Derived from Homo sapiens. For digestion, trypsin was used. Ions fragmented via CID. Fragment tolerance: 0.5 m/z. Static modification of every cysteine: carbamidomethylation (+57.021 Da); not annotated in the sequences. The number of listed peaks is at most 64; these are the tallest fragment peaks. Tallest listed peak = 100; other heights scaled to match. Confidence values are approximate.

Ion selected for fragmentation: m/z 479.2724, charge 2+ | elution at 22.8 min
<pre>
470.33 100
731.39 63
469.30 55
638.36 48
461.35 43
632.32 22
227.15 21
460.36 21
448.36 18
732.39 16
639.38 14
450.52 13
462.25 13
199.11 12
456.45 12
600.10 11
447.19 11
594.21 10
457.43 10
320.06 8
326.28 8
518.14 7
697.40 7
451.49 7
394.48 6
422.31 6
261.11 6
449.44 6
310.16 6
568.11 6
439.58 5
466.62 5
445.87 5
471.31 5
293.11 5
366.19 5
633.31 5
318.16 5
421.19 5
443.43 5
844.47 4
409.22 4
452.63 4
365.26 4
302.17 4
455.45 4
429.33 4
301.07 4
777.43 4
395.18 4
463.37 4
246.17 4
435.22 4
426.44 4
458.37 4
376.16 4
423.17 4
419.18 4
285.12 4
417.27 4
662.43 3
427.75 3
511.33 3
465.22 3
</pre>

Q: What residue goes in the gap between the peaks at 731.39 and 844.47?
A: The interval measures 113.08 and matches leucine or isoleucine (L/I), residue mass 113.08.

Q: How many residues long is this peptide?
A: The peptide is 9 residues long.

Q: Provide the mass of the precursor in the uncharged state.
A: 956.530 Da, i.e. (m/z − 1.00728) × 2.

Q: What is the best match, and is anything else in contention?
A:
#1 ILVNAADNK	99%

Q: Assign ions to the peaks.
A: [(199.11, "a2+"), (227.15, "b2+"), (261.11, "y2+"), (326.28, "b3+"), (376.16, "y3+"), (422.31, "b4-H2O+"), (447.19, "y4+"), (470.33, "precursor-H2O++"), (511.33, "b5+"), (632.32, "y6+"), (633.31, "y6+ 13C"), (697.40, "b7+"), (731.39, "y7+"), (732.39, "y7+ 13C"), (844.47, "y8+")]

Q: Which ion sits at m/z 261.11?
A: What appears at m/z 261.11 is y2+, namely the last 2 residues (NK), charge 1+.

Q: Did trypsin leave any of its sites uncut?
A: None.

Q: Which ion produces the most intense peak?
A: m/z: 470.33 | Ion: precursor-H2O++ | Description: the whole peptide after loss of water

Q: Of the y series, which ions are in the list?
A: y2, y3, y4, y6, y7 and y8.